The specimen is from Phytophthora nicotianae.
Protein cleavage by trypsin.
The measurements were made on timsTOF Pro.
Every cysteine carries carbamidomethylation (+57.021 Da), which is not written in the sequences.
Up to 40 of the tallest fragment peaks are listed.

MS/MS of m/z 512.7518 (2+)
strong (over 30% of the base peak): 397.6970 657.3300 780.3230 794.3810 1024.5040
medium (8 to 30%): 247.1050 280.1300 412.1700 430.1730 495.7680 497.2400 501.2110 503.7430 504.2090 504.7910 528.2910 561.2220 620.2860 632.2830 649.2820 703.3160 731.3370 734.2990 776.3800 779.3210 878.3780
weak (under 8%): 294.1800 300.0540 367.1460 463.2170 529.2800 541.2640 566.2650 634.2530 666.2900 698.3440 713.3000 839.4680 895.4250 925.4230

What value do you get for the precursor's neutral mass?
Applying (m/z − 1.00728) × 2 yields 1023.489 Da.

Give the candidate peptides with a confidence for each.
VMHEYAFK
Confidence in the match: 99%

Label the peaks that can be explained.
{"y2": 294.18, "y4": 528.29, "y5": 657.33, "y6": 794.38, "y6++": 397.70, "y7": 925.42, "y7++": 463.22, "b7": 878.38, "y6-H2O": 776.38, "b6-H2O": 713.30, "precursor-H2O++": 503.74, "internal HEY": 430.17, "internal HEYA": 501.21}

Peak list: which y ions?
y2, y4, y5, y6 and y7.

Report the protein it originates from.
NADP-dependent alcohol dehydrogenase C 2 (AM587_10001508, A0A0W8CGA8), residues 145 to 152 (not unique: other genes encoding it, 2).

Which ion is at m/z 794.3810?
That's y6 at m/z 794.3810, in other words the last 6 residues (HEYAFK), charge 1+.